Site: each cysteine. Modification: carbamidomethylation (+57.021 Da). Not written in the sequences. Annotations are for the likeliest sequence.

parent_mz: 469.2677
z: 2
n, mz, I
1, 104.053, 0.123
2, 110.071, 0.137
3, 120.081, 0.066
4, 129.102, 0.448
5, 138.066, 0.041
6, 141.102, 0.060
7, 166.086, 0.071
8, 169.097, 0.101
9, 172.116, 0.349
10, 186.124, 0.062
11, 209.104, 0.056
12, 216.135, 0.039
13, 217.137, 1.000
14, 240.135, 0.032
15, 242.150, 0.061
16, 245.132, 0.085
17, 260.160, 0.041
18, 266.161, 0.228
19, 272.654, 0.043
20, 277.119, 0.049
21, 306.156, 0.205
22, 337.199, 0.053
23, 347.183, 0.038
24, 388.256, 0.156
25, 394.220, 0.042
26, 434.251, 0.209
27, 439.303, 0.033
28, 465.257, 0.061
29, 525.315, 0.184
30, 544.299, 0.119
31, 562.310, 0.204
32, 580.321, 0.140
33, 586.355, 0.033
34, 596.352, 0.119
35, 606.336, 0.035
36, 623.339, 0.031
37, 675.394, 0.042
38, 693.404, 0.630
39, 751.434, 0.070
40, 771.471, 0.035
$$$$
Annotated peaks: 260.160 (y2); 388.256 (y3); 525.315 (y4); 596.352 (y5); 693.404 (y6); 245.132 (b2); 242.150 (y2-H2O); 217.137 (a2); 141.102 (int PA-CO); 169.097 (int PA); 209.104 (int AH); 266.161 (int HK); 306.156 (int PAH); 337.199 (int AHK); 394.220 (int HKQ); 434.251 (int PAHK); 465.257 (int AHKQ); 562.310 (int PAHKQ); 104.053 (immonium M); 110.071 (immonium H)
Likeliest peptide: MLPAHKQL (confident)
Calculated monoisotopic mass: 936.5215 Da
Precursor mass error: -0.7 ppm
Bonds covered: 5 of 7
From protein: Vitellogenin-6 (vit-6, P18948)
Protein's organism: Caenorhabditis elegans
Precursor neutral mass: 936.521 Da

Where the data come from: Source species: Caenorhabditis elegans. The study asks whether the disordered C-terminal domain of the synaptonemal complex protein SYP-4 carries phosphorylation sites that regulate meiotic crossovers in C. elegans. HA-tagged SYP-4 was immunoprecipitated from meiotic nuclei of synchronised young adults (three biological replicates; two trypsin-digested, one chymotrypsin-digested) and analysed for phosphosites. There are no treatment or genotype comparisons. Recorded for this sample: strain: syp-4::ha(ie29); gfp::cosa-1(meIs8); genotype: HA-tagged SYP-4, GFP-tagged COSA-1; material: meiotic nuclei from germline; time: young adult (48 hours after L1); medium: peptone-enriched nematode growth medium with E. coli OP50; treatment: bait: anti-HA antibody (SYP-4::HA); extract: anti-HA immunoprecipitation, in-gel digestion. The protease used was chymotrypsin.